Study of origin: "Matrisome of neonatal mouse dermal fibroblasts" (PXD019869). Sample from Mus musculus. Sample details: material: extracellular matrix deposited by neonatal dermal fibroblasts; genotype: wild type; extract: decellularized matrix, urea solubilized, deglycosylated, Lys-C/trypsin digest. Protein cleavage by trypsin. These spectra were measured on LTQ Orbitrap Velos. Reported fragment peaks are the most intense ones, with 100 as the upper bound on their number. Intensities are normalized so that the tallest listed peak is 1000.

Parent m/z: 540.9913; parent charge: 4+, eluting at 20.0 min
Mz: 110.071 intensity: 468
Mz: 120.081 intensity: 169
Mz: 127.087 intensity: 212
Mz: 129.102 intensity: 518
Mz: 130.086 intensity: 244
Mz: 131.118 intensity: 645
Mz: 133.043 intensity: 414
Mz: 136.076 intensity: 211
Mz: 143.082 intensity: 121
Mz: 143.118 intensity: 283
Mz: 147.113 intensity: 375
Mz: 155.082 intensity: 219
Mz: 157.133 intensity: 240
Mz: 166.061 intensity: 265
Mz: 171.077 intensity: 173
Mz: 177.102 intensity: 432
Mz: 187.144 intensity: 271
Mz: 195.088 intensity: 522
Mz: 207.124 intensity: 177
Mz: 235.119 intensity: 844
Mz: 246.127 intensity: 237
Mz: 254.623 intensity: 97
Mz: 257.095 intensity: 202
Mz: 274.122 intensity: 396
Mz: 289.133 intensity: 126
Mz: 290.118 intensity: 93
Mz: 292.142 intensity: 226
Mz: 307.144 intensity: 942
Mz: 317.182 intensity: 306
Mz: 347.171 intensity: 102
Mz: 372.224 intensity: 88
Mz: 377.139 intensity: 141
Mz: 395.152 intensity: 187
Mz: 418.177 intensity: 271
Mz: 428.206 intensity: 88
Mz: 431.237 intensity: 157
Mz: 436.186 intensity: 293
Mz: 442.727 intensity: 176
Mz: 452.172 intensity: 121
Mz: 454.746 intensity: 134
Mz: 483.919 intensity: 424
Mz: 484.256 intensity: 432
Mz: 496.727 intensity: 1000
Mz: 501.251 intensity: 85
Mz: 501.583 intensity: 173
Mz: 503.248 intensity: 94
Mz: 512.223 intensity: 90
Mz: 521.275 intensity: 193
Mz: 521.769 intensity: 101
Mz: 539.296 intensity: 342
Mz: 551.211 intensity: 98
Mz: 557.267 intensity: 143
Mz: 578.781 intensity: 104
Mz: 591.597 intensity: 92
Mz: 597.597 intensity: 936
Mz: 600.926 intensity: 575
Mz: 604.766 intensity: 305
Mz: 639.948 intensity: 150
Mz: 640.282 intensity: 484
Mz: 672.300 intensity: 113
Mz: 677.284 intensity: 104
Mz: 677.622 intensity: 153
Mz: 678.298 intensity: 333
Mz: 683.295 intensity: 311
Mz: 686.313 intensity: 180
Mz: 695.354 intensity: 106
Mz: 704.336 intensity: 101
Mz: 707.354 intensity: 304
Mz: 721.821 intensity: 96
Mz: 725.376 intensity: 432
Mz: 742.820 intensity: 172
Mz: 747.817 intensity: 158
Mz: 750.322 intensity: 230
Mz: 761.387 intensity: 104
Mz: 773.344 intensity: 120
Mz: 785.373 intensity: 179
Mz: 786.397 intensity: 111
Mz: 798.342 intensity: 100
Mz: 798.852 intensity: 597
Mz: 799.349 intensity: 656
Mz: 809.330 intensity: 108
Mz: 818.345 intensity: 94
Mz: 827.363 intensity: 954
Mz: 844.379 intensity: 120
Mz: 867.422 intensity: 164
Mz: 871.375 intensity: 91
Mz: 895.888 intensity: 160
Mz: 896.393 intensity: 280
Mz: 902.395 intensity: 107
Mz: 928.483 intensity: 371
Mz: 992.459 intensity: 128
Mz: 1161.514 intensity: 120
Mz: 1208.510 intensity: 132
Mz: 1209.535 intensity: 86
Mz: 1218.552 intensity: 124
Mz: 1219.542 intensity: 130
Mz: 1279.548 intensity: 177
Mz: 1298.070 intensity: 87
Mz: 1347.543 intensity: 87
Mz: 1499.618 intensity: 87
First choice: IC[Carbamidomethyl]PHGPGYATDGRDIDEC[Carbamidomethyl]K (prob. 99%)
Precursor mass error: -0.2 ppm
Protein match: Fibrillin-2 (Fbn2, Q61555)
Protein positions: 2429-2447
Protein's organism: Mus musculus
Residues the ladder does not order: T10-D11, G12-I15
Peak labels: 110.071 immonium H, 129.102 y1-H2O, 130.086 y1-NH3, 133.043 immonium C(cam), 136.076 immonium Y, 147.113 y1, 246.127 a2, 254.623 b4++, 274.122 b2, 289.133 y2-H2O, 290.118 y2-NH3, 292.142 internal PHG, 307.144 y2, 395.152 internal C[Carbamidomethyl]PH, 418.177 y3-H2O, 436.186 y3, 452.172 internal C[Carbamidomethyl]PHG, 496.727 y8++, 551.211 y4, 597.597 y16+++, 604.766 y10++, 640.282 y11++, 683.295 y18+++, 721.821 y12++, 750.322 y13++, 798.852 y14++, 799.349 y14++ isotope, 818.345 y15-H2O++, 827.363 y15++, 895.888 y16++, 896.393 y16++ isotope, 992.459 y8, 1208.510 y10, 1279.548 y11, 1499.618 y13